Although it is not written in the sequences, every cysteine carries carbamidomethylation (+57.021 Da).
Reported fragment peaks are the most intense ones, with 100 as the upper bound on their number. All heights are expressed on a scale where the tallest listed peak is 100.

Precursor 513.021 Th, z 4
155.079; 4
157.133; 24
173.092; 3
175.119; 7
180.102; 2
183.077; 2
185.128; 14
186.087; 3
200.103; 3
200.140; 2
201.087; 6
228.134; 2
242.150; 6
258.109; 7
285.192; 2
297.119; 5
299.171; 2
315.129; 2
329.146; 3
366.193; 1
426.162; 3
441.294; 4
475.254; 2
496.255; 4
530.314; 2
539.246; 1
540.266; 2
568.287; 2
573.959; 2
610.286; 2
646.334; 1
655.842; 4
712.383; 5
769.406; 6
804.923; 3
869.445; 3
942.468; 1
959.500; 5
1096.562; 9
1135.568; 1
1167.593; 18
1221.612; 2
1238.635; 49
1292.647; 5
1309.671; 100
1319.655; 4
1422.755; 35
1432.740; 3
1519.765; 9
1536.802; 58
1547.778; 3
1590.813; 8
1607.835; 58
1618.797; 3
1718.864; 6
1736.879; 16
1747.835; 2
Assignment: LAGAEANLAAAHQTAEQARR 99%
Calculated mass: 2048.0511 Da | Cleavages seen: 15 of 19 | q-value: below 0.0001 | Species: Sordaria macrospora | Precursor neutral mass: 2048.055 Da | Order not shown by the fragments: L1-A2, Q13-T14, A15-E16, Q17-A18
Peak annotations: {"157.133": "a2", "173.092": "int(TA)", "175.119": "y1", "183.077": "int(AE-H2O)", "185.128": "b2", "186.087": "int(AN)", "200.103": "int(QA)", "200.140": "int(NL-CO)", "201.087": "int(AE)", "228.134": "int(NL)", "242.150": "b3", "258.109": "int(EQ)", "297.119": "int(EAN-H2O)", "299.171": "int(ANL)", "315.129": "int(EAN)", "329.146": "int(AEQ)", "366.193": "y9+++", "530.314": "y4", "540.266": "y9-NH3++", "610.286": "b7-NH3", "646.334": "y12-H2O++", "712.383": "y6-H2O", "942.468": "y8-NH3", "959.500": "y8", "1096.562": "y9", "1167.593": "y10", "1221.612": "y11-NH3", "1238.635": "y11", "1292.647": "y12-NH3", "1309.671": "y12", "1319.655": "b14", "1422.755": "y13", "1519.765": "b16", "1536.802": "y14", "1590.813": "y15-NH3", "1607.835": "y15", "1718.864": "b18", "1736.879": "y16"}

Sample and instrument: Material from Sordaria macrospora was analysed. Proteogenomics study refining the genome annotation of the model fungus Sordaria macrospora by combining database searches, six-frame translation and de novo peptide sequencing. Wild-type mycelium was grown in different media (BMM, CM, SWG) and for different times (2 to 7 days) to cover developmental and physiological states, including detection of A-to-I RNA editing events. Conditions of this sample: strain: R19027 (wild type); genotype: wild type; genome: PRJNA391581; material: mycelium; time: 7 days; medium: BMM liquid medium; method: trypsin digestion, pH 8. Digestion of the proteins employed trypsin.